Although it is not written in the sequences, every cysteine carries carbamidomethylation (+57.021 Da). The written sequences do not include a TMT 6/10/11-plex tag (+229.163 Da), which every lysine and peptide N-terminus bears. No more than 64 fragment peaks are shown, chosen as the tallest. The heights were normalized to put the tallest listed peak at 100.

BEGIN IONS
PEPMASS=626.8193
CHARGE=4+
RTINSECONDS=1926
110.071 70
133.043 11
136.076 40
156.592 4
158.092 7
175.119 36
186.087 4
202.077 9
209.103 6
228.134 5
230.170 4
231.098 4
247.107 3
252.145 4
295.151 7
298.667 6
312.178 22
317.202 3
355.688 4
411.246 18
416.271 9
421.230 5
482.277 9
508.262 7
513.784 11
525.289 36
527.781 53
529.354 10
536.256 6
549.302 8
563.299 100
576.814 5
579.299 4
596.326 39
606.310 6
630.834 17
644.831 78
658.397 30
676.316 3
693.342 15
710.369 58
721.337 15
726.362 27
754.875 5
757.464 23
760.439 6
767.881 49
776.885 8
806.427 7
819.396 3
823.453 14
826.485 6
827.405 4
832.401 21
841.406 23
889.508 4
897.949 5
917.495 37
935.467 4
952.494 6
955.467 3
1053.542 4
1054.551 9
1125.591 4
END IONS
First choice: SVLEVCHAYYTELNANVHR (confidence 50%); SVLEVCHAYYTEINANVHR (confidence 50%)
These differ only by I and L, which have the same mass.
Fragment ions under the best match: 563.299: b8^2+; 644.831: b9^2+; 110.071: immonium H; 710.369: y6; 527.781: b7^2+; 767.881: b11-H2O^2+; 136.076: immonium Y; 596.326: y5; 917.495: b6; 175.119: y1; 525.289: y4; 658.397: b4; 726.362: b10^2+; 841.406: b12^2+; 757.464: b5; 312.178: y2; 832.401: b12-H2O^2+; 411.246: y3; 693.342: y6-NH3; 823.453: y7; 133.043: immonium C(cam); 529.354: b3; 416.271: b2; 1054.551: b7; 776.885: b11^2+; 295.151: y2-NH3; 508.262: y4-NH3; 806.427: y7-NH3; 158.092: y1-NH3; 209.103: int HA; 298.667: y5^2+; 952.494: y8; 897.949: b13^2+; 228.134: int LN; 186.087: int NA; 355.688: y6^2+; 230.170: tag ion; 231.098: int TE; 1125.591: b8; 579.299: y5-NH3; 1053.542: y9; 935.467: y8-NH3; 156.592: y2^2+; 317.202: b1

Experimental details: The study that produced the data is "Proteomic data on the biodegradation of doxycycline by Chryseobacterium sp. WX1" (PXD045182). Material from Chryseobacterium sp. P567 was analysed. Sample conditions: strain: WX1; material: cells; time: 24 h; medium: doxycycline degradation medium. Digestion: trypsin. Instrument and fragmentation method: Orbitrap Exploris 480, HCD.